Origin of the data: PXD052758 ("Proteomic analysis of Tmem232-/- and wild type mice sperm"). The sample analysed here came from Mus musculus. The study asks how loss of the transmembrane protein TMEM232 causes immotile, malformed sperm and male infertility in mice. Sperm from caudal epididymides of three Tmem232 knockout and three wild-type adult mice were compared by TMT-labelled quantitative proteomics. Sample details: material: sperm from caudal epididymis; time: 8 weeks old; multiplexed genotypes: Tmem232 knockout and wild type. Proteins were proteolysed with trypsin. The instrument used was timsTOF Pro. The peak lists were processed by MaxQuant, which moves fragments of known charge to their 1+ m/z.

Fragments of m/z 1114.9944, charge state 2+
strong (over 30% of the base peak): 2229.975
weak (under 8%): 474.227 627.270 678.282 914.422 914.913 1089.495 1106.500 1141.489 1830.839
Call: GDTGAPGAP[Oxidation]GSQGAP[Oxidation]GLQGM[Oxidation]P[Oxidation]GER
Estimated probability: 0.35
Could also be: something unlisted, probability 0.65
Observed mass: 2227.974 Da
Peak identities: y4 474.227, b8 627.270, y6 678.282, y19^2+ 914.422, y10 1089.495